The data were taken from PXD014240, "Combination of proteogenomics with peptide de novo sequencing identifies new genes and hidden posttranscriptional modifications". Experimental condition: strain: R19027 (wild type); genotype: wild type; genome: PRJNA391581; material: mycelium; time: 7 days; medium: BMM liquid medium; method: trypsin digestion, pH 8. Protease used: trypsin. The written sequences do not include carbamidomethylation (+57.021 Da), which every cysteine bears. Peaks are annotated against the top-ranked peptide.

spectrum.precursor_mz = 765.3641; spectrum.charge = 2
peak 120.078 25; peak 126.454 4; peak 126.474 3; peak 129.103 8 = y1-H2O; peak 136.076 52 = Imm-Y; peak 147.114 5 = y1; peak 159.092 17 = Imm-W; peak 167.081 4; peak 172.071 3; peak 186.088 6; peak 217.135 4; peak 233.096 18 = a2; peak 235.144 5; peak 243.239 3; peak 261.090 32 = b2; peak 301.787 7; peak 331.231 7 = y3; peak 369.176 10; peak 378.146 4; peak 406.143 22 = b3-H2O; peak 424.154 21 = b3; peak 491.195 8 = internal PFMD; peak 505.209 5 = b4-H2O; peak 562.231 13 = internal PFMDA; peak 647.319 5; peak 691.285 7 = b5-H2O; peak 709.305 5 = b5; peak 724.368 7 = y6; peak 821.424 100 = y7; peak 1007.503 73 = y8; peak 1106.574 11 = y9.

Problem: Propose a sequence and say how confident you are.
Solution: EMYVWPFMDALK, secure, 99%